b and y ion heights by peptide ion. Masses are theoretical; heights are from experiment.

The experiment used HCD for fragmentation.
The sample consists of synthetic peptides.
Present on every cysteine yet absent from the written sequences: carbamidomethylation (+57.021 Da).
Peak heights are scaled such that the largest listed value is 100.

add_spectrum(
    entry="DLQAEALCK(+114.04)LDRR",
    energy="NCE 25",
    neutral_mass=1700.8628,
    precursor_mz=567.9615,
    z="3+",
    Mz=[166.114, 229.118, 331.220, 357.177, 428.214, 481.253, 537.795, 573.314, 628.819, 637.835, 673.354, 737.383],
    rel_int=[2, 14, 3, 8, 3, 2, 4, 12, 1, 27, 100, 95],
    ion=["y(2)++", "b(2)", "y(2)", "b(3)", "b(4)", "y(6)++", "y(7)++", "y(8)++", "b(10)++", "y(9)++", "y(10)++", "y(11)++"]
)

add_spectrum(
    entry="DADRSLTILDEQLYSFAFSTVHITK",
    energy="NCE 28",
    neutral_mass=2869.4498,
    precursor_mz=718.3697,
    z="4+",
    Mz=[147.113, 248.160, 361.245, 380.185, 493.269, 498.303, 545.231, 550.783, 575.816, 597.372, 615.304, 619.332, 658.315, 698.420, 700.864, 704.705, 735.875, 757.406, 759.363, 785.452, 821.435, 872.447, 885.957, 932.520, 943.470, 985.531, 1000.012, 1003.557, 1056.554, 1100.558, 1150.625, 1229.601, 1237.658, 1357.659, 1400.721],
    rel_int=[7, 10, 7, 9, 5, 16, 5, 6, 8, 5, 7, 14, 14, 11, 38, 5, 5, 16, 51, 27, 13, 100, 12, 29, 28, 30, 13, 24, 5, 14, 15, 7, 20, 7, 9],
    ion=["y(1)", "y(2)", "y(3)", "b(7)++", "b(9)++", "y(4)", "b(5)", "b(10)++", "y(10)++", "y(5)", "b(11)++", "y(11)++", "b(6)", "y(6)", "y(12)++", "y(18)+++", "b(13)++", "y(13)++", "b(7)", "y(7)", "y(14)++", "b(8)", "y(15)++", "y(8)", "y(16)++", "b(9)", "y(17)++", "y(9)", "y(18)++", "b(10)", "y(10)", "b(11)", "y(11)", "b(12)", "y(12)"]
)

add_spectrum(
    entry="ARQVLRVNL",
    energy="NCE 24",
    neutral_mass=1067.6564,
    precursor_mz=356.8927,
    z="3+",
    Mz=[132.102, 228.146, 356.204, 362.732, 412.267, 455.272, 469.288, 501.314, 614.398],
    rel_int=[12, 3, 10, 9, 6, 13, 100, 7, 6],
    ion=["y(1)", "b(2)", "b(3)", "b(6)++", "b(7)++", "b(4)", "b(8)++", "y(4)", "y(5)"]
)

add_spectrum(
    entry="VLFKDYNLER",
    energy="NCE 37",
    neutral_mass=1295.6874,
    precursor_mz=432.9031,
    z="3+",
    Mz=[175.119, 213.160, 304.162, 417.246, 469.241, 531.289, 542.775, 603.350, 694.352, 809.379, 937.474, 1084.542],
    rel_int=[59, 12, 22, 25, 22, 22, 4, 1, 66, 100, 22, 4],
    ion=["y(1)", "b(2)", "y(2)", "y(3)", "y(7)++", "y(4)", "y(8)++", "b(5)", "y(5)", "y(6)", "y(7)", "y(8)"]
)

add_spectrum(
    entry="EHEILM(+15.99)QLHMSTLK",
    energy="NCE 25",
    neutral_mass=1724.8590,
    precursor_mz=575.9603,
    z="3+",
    Mz=[147.113, 260.197, 267.109, 358.692, 385.181, 396.151, 448.277, 449.210, 509.235, 552.781, 574.282, 579.317, 609.323, 622.320, 665.865, 716.376, 730.386, 733.842, 790.384, 829.460, 897.413, 957.519],
    rel_int=[29, 4, 51, 3, 3, 17, 8, 2, 4, 13, 9, 15, 41, 4, 34, 30, 100, 3, 6, 3, 9, 3],
    ion=["y(1)", "y(2)", "b(2)", "y(6)++", "b(6)++", "b(3)", "y(4)", "b(7)++", "b(4)", "y(9)++", "b(9)++", "y(5)", "y(10)++", "b(5)", "y(11)++", "y(6)", "y(12)++", "b(12)++", "b(13)++", "y(7)", "b(7)", "y(8)"]
)

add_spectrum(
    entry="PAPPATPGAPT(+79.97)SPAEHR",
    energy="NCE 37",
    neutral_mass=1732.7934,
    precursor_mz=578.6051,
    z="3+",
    Mz=[169.097, 175.119, 266.150, 305.159, 312.178, 441.220, 512.258, 535.287, 609.310, 689.362, 696.342, 760.399],
    rel_int=[53, 41, 26, 28, 39, 13, 24, 17, 100, 10, 31, 10],
    ion=["b(2)", "y(1)", "b(3)", "y(5)++", "y(2)", "y(3)", "y(4)", "b(6)", "y(5)", "b(8)", "y(6)", "b(9)"]
)

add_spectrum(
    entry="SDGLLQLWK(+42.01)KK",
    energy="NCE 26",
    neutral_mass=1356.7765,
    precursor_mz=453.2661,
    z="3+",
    Mz=[147.113, 203.066, 260.088, 275.208, 372.742, 436.771, 445.313, 493.313, 549.855, 578.366, 631.393, 635.880, 744.477, 872.535, 985.619],
    rel_int=[4, 21, 7, 3, 2, 6, 5, 46, 10, 100, 12, 30, 14, 9, 5],
    ion=["y(1)", "b(2)", "b(3)", "y(2)", "y(5)++", "y(6)++", "y(3)", "y(7)++", "y(8)++", "y(9)++", "y(4)", "y(10)++", "y(5)", "y(6)", "y(7)"]
)

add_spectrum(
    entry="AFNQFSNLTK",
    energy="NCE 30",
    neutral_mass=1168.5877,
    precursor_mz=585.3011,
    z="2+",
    Mz=[147.113, 219.113, 248.160, 333.156, 361.245, 419.227, 461.214, 475.287, 476.248, 549.783, 562.320, 608.283, 709.388, 837.446, 922.442, 951.489, 1098.558],
    rel_int=[20, 45, 27, 14, 9, 3, 10, 13, 6, 7, 63, 3, 94, 45, 3, 100, 2],
    ion=["y(1)", "b(2)", "y(2)", "b(3)", "y(3)", "y(7)++", "b(4)", "y(4)", "y(8)++", "y(9)++", "y(5)", "b(5)", "y(6)", "y(7)", "b(8)", "y(8)", "y(9)"]
)

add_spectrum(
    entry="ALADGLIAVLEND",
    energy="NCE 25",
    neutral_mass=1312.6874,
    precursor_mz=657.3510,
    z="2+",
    Mz=[134.045, 185.128, 248.088, 256.166, 377.130, 490.214, 541.298, 589.283, 654.382, 660.320, 725.419, 824.488, 937.572, 1066.614],
    rel_int=[18, 33, 100, 12, 31, 58, 35, 19, 35, 32, 33, 63, 18, 22],
    ion=["y(1)", "b(2)", "y(2)", "b(3)", "y(3)", "y(4)", "b(6)", "y(5)", "b(7)", "y(6)", "b(8)", "b(9)", "b(10)", "b(11)"]
)

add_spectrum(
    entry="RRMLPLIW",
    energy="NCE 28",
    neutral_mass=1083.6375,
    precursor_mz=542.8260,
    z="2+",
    Mz=[205.097, 313.210, 318.181, 384.239, 440.781, 444.250, 528.318, 557.334, 641.402, 767.471],
    rel_int=[61, 4, 18, 28, 100, 3, 9, 10, 3, 10],
    ion=["y(1)", "b(2)", "y(2)", "b(6)++", "b(7)++", "b(3)", "y(4)", "b(4)", "y(5)", "b(6)"]
)

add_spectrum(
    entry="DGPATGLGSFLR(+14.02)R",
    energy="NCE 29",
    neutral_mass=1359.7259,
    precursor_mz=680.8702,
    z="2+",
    Mz=[175.119, 270.108, 594.846, 623.357, 1186.621],
    rel_int=[3, 1, 2, 100, 1],
    ion=["y(1)", "b(3)", "y(11)++", "y(12)++", "b(12)"]
)

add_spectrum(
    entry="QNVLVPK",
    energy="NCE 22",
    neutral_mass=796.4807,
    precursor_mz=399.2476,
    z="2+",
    Mz=[147.113, 243.109, 244.166, 278.197, 342.177, 343.234, 455.261, 456.318, 554.330, 555.386, 651.382, 669.429],
    rel_int=[22, 6, 100, 4, 6, 33, 6, 17, 4, 13, 11, 6],
    ion=["y(1)", "b(2)", "y(2)", "y(5)++", "b(3)", "y(3)", "b(4)", "y(4)", "b(5)", "y(5)", "b(6)", "y(6)"]
)